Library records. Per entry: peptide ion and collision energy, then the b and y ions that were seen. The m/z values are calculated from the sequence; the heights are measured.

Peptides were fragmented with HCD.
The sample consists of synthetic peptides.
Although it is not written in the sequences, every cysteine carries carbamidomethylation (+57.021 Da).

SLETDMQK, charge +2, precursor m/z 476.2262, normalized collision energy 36
- 147.113 : 33 [y1]
- 201.123 : 100 [b2]
- 275.171 : 47 [y2]
- 406.212 : 59 [y3]
- 521.239 : 32 [y4]
- 622.286 : 63 [y5]

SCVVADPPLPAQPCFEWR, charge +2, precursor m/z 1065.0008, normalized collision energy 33
- 175.119 : 12 [y1]
- 248.070 : 73 [b2]
- 347.138 : 100 [b3]
- 361.198 : 27 [y2]
- 446.207 : 23 [b4]
- 490.241 : 3 [y3]
- 517.244 : 8 [b5]
- 595.774 : 10 [y9^2+]
- 632.271 : 7 [b6]
- 637.309 : 3 [y4]
- 749.369 : 79 [y12^2+]
- 826.376 : 3 [b8]
- 894.393 : 49 [y6]
- 939.460 : 11 [b9]
- 941.469 : 3 [y16^2+]
- 1022.451 : 4 [y7]
- 1093.488 : 3 [y8]
- 1190.541 : 63 [y9]
- 1400.678 : 12 [y11]
- 1497.731 : 51 [y12]

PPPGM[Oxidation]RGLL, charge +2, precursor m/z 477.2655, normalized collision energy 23
- 132.102 : 3 [y1]
- 195.113 : 11 [b2]
- 326.665 : 1 [b6^2+]
- 380.213 : 24 [y7^2+]
- 411.718 : 4 [b8^2+]
- 428.739 : 100 [y8^2+]
- 662.365 : 1 [y6]
- 759.418 : 39 [y7]
- 856.471 : 10 [y8]

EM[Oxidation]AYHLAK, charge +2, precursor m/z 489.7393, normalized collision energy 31
- 147.113 : 62 [y1]
- 218.150 : 57 [y2]
- 234.650 : 2 [y4^2+]
- 277.085 : 17 [b2]
- 316.182 : 7 [y5^2+]
- 324.626 : 2 [b5^2+]
- 331.234 : 46 [y3]
- 348.122 : 7 [b3]
- 351.700 : 13 [y6^2+]
- 381.168 : 1 [b6^2+]
- 425.218 : 16 [y7^2+]
- 468.293 : 69 [y4]
- 511.186 : 2 [b4]
- 631.356 : 40 [y5]
- 648.245 : 10 [b5]
- 702.393 : 100 [y6]
- 761.329 : 6 [b6]
- 832.366 : 7 [b7]
- 849.429 : 3 [y7]

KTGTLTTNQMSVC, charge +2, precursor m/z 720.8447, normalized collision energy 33
- 179.048 : 100 [y1]
- 230.150 : 1 [b2]
- 278.117 : 26 [y2]
- 287.171 : 1 [b3]
- 301.679 : 1 [b6^2+]
- 352.203 : 1 [b7^2+]
- 365.149 : 4 [y3]
- 388.219 : 2 [b4]
- 409.224 : 2 [b8^2+]
- 473.254 : 5 [b9^2+]
- 496.189 : 1 [y4]
- 501.303 : 6 [b5]
- 538.774 : 1 [b10^2+]
- 582.290 : 1 [b11^2+]
- 602.351 : 4 [b6]
- 624.248 : 1 [y5]
- 703.398 : 3 [b7]
- 817.441 : 4 [b8]
- 945.500 : 6 [b9]
- 1076.541 : 3 [b10]
- 1163.573 : 3 [b11]
- 1262.641 : 2 [b12]

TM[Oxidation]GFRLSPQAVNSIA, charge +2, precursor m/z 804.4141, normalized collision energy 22
- 203.139 : 5 [y2]
- 249.090 : 4 [b2]
- 290.171 : 4 [y3]
- 404.214 : 14 [y4]
- 503.282 : 7 [y5]
- 553.277 : 25 [b10^2+]
- 574.320 : 3 [y6]
- 602.811 : 32 [b11^2+]
- 659.832 : 44 [b12^2+]
- 703.348 : 100 [b13^2+]
- 722.365 : 6 [b6]
- 759.890 : 42 [b14^2+]
- 799.431 : 14 [y8]
- 809.397 : 25 [b7]
- 886.463 : 2 [y9]
- 1034.509 : 10 [b9]
- 1105.546 : 15 [b10]
- 1204.614 : 32 [b11]
- 1318.657 : 6 [b12]
- 1359.738 : 2 [y13]
- 1405.689 : 2 [b13]

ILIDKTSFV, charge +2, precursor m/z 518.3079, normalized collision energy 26
- 118.086 : 7 [y1]
- 227.175 : 67 [b2]
- 265.155 : 4 [y2]
- 340.259 : 3 [b3]
- 352.187 : 1 [y3]
- 386.234 : 1 [b7^2+]
- 405.224 : 5 [y7^2+]
- 453.234 : 1 [y4]
- 455.286 : 1 [b4]
- 459.768 : 1 [b8^2+]
- 461.766 : 4 [y8^2+]
- 581.329 : 5 [y5]
- 583.381 : 1 [b5]
- 684.429 : 1 [b6]
- 696.356 : 28 [y6]
- 771.461 : 3 [b7]
- 809.440 : 100 [y7]
- 918.529 : 5 [b8]
- 922.524 : 17 [y8]

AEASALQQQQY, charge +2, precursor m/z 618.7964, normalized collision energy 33
- 182.081 : 100 [y1]
- 201.087 : 91 [b2]
- 272.124 : 49 [b3]
- 310.140 : 21 [y2]
- 359.156 : 18 [b4]
- 430.193 : 37 [b5]
- 438.198 : 11 [y3]
- 543.277 : 72 [b6]
- 566.257 : 5 [y4]
- 671.336 : 14 [b7]
- 799.394 : 16 [b8]
- 927.453 : 8 [b9]
- 1055.512 : 5 [b10]

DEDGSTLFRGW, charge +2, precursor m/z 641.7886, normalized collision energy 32
- 205.097 : 9 [y1]
- 245.077 : 78 [b2]
- 262.119 : 10 [y2]
- 339.690 : 1 [y5^2+]
- 360.104 : 26 [b3]
- 390.214 : 1 [y6^2+]
- 417.125 : 13 [b4]
- 418.220 : 34 [y3]
- 504.157 : 4 [b5]
- 565.288 : 92 [y4]
- 605.205 : 1 [b6]
- 678.372 : 67 [y5]
- 718.289 : 1 [b7]
- 779.420 : 90 [y6]
- 866.452 : 41 [y7]
- 923.473 : 83 [y8]
- 1021.458 : 12 [b9]
- 1038.500 : 100 [y9]
- 1078.480 : 4 [b10]

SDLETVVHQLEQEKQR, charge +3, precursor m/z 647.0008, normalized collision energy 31
- 175.119 : 5 [y1]
- 203.066 : 25 [b2]
- 216.140 : 1 [y3^2+]
- 303.178 : 4 [y2]
- 316.150 : 18 [b3]
- 344.690 : 1 [y5^2+]
- 431.272 : 6 [y3]
- 445.193 : 7 [b4]
- 465.754 : 1 [y7^2+]
- 505.251 : 1 [b9^2+]
- 529.783 : 6 [y8^2+]
- 546.241 : 3 [b5]
- 560.315 : 5 [y4]
- 598.313 : 46 [y9^2+]
- 645.309 : 1 [b6]
- 647.847 : 39 [y10^2+]
- 688.374 : 10 [y5]
- 697.381 : 29 [y11^2+]
- 747.905 : 100 [y12^2+]
- 812.426 : 86 [y13^2+]
- 817.416 : 11 [y6]
- 868.968 : 41 [y14^2+]
- 881.436 : 1 [b8]
- 926.482 : 9 [y15^2+]
- 930.500 : 12 [y7]
- 1009.495 : 1 [b9]
- 1058.559 : 13 [y8]
- 1122.579 : 1 [b10]
- 1195.618 : 8 [y9]
- 1251.622 : 1 [b11]
- 1294.686 : 1 [y10]

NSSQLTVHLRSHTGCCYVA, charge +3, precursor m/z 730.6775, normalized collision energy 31
- 189.123 : 25 [y2]
- 202.082 : 54 [b2]
- 289.114 : 3 [b3]
- 417.173 : 2 [b4]
- 530.257 : 6 [b5]
- 680.858 : 3 [b12^2+]
- 730.373 : 100 [b7]
- 759.892 : 6 [b14^2+]
- 830.888 : 11 [y14^2+]
- 839.908 : 12 [b15^2+]
- 887.430 : 38 [y15^2+]
- 919.923 : 53 [b16^2+]
- 951.459 : 19 [y16^2+]
- 994.975 : 41 [y17^2+]
- 1001.455 : 55 [b17^2+]
- 1038.491 : 10 [y18^2+]
- 1050.989 : 6 [b18^2+]

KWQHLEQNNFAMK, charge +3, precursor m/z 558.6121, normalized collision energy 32
- 147.113 : 100 [y1]
- 278.153 : 48 [y2]
- 290.653 : 19 [b4^2+]
- 347.195 : 22 [b5^2+]
- 349.190 : 31 [y3]
- 411.716 : 32 [b6^2+]
- 475.746 : 12 [b7^2+]
- 496.259 : 17 [y4]
- 532.767 : 19 [b8^2+]
- 580.299 : 84 [b4]
- 589.789 : 58 [b9^2+]
- 610.302 : 22 [y5]
- 616.298 : 28 [y10^2+]
- 663.323 : 35 [b10^2+]
- 693.383 : 14 [b5]
- 698.841 : 15 [b11^2+]
- 724.345 : 41 [y6]
- 773.367 : 35 [y12^2+]
- 822.426 : 8 [b6]
- 852.403 : 36 [y7]
- 981.446 : 43 [y8]
- 1094.530 : 17 [y9]
- 1231.589 : 7 [y10]